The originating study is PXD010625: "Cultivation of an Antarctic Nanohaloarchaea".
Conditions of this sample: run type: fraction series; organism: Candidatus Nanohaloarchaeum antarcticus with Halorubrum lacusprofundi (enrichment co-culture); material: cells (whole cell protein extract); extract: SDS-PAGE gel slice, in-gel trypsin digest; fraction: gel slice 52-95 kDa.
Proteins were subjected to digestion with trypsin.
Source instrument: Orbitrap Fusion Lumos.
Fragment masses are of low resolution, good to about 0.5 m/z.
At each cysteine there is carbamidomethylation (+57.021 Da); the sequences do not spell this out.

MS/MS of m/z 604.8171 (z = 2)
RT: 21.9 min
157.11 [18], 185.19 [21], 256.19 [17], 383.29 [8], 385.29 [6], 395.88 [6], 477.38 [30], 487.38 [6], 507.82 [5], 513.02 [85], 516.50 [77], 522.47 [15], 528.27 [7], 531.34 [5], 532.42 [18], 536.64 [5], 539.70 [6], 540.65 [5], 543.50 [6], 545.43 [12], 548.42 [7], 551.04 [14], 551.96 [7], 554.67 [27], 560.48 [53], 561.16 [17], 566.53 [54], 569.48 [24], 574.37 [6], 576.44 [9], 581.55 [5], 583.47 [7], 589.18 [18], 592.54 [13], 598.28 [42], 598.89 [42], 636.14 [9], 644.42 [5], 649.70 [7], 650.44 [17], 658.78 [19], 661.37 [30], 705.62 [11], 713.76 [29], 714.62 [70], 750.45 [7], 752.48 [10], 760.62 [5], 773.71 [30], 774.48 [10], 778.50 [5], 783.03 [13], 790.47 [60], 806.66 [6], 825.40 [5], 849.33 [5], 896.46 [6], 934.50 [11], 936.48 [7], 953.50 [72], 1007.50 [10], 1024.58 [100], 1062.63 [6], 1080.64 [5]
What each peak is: 157.11 -> a2; 185.19 -> b2; 256.19 -> b3; 395.88 -> y6^2; 477.38 -> y7^2; 513.02 -> y8^2; 531.34 -> b5-NH3; 532.42 -> y4; 548.42 -> b5; 560.48 -> y9-H2O^2; 569.48 -> y9^2; 644.42 -> y5-NH3; 661.37 -> y5; 750.45 -> a7; 778.50 -> b7; 790.47 -> y6; 934.50 -> b8; 936.48 -> y7-NH3; 953.50 -> y7; 1007.50 -> y8-NH3; 1024.58 -> y8; 1062.63 -> b9
Potential peptides:
1. ALAYEETRQK	near certain, 99%
Theoretical neutral mass: 1207.6197 Da | Error: -0.0 ppm | Bond coverage: 9 of 9 | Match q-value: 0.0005 | Precursor neutral mass: 1207.620 Da | Order not fixed by the main ion series: none